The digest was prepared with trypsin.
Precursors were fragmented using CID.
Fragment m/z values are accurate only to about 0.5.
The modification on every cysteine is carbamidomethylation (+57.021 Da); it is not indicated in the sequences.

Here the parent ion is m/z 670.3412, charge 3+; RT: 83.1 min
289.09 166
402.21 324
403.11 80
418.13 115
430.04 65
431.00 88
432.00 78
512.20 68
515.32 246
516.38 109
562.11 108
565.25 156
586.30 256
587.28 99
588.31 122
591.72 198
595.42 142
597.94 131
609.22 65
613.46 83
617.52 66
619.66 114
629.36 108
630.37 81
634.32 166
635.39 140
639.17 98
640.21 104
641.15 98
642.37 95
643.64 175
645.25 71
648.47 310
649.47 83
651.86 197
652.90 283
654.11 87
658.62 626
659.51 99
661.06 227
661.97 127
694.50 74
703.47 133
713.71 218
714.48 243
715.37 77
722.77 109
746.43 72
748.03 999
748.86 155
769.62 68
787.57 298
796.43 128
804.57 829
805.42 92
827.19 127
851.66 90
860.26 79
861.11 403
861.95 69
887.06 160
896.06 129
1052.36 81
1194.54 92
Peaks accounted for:
289.09	y2
402.21	y3
515.32	y4
586.30	y5
714.48	y6
694.50	y13²⁺
722.77	y14²⁺
796.43	y15²⁺
860.26	y16²⁺
896.06	y17²⁺
418.13	b4
565.25	b5
1052.36	b10
1194.54	b12
597.94	b12²⁺
648.47	b13²⁺
748.03	b15²⁺
804.57	b16²⁺
861.11	b17²⁺
887.06	y17-H2O²⁺
703.47	b14-H2O²⁺
403.11	y3 13C
516.38	y4 13C
587.28	y5 13C
715.37	y6 13C
Call: AFAQFGSDLDAATQALLNR - confident, 99%
Formula: C88H137N25O29
Monoisotopic mass: 2008.0014 Da
Precursor error: +0.2 ppm
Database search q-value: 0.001
Observed mass: 2008.002 Da